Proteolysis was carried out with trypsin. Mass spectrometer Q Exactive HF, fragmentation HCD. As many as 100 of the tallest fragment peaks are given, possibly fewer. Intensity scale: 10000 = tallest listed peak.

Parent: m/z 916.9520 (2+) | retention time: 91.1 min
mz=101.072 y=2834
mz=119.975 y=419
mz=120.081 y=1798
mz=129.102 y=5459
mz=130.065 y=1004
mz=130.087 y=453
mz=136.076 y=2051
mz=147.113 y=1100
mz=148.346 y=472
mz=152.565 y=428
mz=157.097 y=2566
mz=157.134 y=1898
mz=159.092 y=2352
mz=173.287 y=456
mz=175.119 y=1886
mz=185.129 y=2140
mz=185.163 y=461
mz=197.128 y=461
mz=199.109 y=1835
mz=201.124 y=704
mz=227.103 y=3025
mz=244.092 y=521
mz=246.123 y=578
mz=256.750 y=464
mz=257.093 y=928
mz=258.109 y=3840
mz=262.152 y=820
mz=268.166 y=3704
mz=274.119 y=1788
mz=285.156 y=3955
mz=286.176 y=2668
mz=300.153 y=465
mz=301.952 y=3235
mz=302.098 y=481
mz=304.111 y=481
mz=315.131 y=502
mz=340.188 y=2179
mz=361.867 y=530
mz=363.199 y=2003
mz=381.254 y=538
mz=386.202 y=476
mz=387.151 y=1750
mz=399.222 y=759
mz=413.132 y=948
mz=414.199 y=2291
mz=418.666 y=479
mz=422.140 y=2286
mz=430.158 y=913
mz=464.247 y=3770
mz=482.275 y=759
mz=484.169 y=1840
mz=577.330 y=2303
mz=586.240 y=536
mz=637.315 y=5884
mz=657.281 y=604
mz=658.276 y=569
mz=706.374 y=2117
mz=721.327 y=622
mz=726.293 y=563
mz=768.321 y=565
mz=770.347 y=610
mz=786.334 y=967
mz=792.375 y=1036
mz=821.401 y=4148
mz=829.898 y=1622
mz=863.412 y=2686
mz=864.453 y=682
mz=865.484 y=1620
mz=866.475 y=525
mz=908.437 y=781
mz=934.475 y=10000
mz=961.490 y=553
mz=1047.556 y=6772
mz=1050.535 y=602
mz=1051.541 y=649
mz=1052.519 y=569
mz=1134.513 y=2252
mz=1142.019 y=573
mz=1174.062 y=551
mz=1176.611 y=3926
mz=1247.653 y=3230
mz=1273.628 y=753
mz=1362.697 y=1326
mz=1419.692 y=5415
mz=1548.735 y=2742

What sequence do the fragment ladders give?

At charge 2+, a precursor m/z of 916.9520 gives a neutral mass of 1831.889 Da.

The y ions, taken from the C-terminus, build up from water plus a proton (19.018):
y1 175.119: +156.101 = R
y2 262.152: +87.033 = S
y3 363.199: +101.047 = T
y4 464.247: +101.048 = T
y5 577.330: +113.083 = L/I
y6 706.374: +129.044 = E
y7 821.401: +115.027 = D
y8 934.475: +113.074 = L/I
y9 1047.556: +113.081 = L/I
y10 1176.611: +129.055 = E
y11 1247.653: +71.042 = A
y12 1362.697: +115.044 = D
Last y ion to MH+: 470.20 = a gap of unknown composition

b ions in order from the N-terminus, measured from a proton (1.007):
b? 157.097: +156.090 = possibly R, or G + V (order not shown)
b? 285.156: +128.059 = Q
b? 414.199: +129.043 = E
b? 586.240: +172.041 = possibly D + G (order not shown)
b? 657.281: +71.041 = A
b? 786.334: +129.053 = E

b 414.199 plus y 1362.697 differs from the neutral mass plus two protons by 57.01 = G

These steps get as far as [156.090 Da]QEGDAELLDELTTSR, leaving the gaps open. I and L are not distinguished.

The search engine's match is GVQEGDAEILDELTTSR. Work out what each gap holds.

156.090 Da is GV, whose residues add up to 156.090.
The peptide's calculated mass is 1831.880 Da.

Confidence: confident, 99%
Interpreted peaks: 175.119 y1, 262.152 y2, 363.199 y3, 464.247 y4, 577.330 y5, 706.374 y6, 821.401 y7, 934.475 y8, 1047.556 y9, 1176.611 y10, 1247.653 y11, 1362.697 y12, 1419.692 y13, 1548.735 y14, 157.097 b2, 285.156 b3, 414.199 b4, 586.240 b6, 657.281 b7, 786.334 b8, 829.898 y15-H2O^2+, 768.321 b8-H2O, 129.102 a2, 386.202 a4, 908.437 precursor-NH3^2+, 244.092 int GDA, 258.109 int QE, 302.098 int EGD, 315.131 int QEG, 430.158 int QEGD, 101.072 Imm-Q